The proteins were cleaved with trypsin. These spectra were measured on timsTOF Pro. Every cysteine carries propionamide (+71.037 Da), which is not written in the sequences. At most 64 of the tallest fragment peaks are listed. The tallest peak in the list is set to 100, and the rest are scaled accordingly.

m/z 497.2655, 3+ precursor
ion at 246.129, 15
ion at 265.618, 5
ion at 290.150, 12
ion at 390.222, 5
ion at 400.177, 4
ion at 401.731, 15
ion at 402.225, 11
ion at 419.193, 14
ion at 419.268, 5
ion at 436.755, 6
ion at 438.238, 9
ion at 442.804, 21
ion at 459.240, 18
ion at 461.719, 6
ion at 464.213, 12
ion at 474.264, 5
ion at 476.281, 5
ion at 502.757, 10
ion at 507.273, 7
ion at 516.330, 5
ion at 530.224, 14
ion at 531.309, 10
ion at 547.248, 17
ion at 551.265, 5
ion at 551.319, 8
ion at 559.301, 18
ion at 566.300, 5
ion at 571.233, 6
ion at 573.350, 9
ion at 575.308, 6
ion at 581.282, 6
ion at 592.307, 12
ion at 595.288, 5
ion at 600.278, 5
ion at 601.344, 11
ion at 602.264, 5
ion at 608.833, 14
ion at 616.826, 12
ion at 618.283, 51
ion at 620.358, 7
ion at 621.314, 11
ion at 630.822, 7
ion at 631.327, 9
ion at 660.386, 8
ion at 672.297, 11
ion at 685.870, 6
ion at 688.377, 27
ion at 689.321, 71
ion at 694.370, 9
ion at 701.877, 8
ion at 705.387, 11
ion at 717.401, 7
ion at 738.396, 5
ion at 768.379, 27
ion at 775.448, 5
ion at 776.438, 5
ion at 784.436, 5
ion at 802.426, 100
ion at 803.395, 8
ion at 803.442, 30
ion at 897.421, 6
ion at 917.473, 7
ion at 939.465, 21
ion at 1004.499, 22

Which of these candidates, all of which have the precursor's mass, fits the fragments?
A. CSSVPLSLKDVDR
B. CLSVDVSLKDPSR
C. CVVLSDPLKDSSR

C
The b and y ions that match come to 1 for A, 3 for B and 10 for C.

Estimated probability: 0.99
Annotation:
y4 464.213
y5 592.307
y6 705.387
y7(2+) 401.731
y8 917.473
y8(2+) 459.240
y9 1004.499
y9(2+) 502.757
y10(2+) 559.301
y11(2+) 608.833
y7-H2O 784.436
a2 246.129